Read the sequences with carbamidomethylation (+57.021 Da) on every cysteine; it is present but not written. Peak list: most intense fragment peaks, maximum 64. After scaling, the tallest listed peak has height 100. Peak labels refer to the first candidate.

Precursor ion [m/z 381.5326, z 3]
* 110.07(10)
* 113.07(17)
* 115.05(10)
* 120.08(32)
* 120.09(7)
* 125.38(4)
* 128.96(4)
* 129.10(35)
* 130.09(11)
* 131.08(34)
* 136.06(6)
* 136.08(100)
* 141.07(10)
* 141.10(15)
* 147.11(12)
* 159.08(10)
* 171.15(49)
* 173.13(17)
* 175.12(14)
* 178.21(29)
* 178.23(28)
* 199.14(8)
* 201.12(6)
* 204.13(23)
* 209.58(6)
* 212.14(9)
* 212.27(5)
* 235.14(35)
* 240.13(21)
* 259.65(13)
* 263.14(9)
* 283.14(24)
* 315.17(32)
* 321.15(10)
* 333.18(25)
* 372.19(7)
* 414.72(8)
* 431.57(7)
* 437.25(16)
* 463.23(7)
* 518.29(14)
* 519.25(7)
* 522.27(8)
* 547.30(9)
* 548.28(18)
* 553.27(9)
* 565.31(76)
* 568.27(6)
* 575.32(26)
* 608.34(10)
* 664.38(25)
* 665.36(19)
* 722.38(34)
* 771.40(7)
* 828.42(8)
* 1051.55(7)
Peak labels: 147.11 y1 +K, 204.13 y2 +G, 333.18 y3 +E, 575.32 y4 +K(gg), 722.38 y5 +F, 159.08 b2 +GT, 568.27 b5 +VYF, 129.10 y1-H2O, 130.09 y1-NH3, 315.17 y3-H2O, 141.07 b2-H2O, 240.13 b3-H2O, 131.08 a2, 519.25 int. FK(gg)E, 553.27 int. YFK(gg), 120.08 immonium F, 136.08 immonium Y
Leading candidate: GTVYFK(gg)EGK [0.99]
Monoisotopic mass: 1141.5768 Da | Precursor mass error: -0.7 ppm | Share of listed intensity explained: 42% | Backbone bonds with an ion: 6 of 8 | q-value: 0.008 | Protein match: Peptidyl-prolyl cis-trans isomerase FKBP4 (FKBP4, Q02790) | Taxon: Homo sapiens | Neutral mass: 1141.576 Da

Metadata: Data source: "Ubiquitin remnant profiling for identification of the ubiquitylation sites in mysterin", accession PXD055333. The sample was obtained from Homo sapiens. Conditions of this sample: strain: HEK293T; material: cells; genotype: mysterin wild type overexpression; extract: K-ε-GG ubiquitin remnant peptide enrichment. Proteolysis was carried out with trypsin. Recorded with HCD fragmentation (instrument: Orbitrap Fusion Lumos).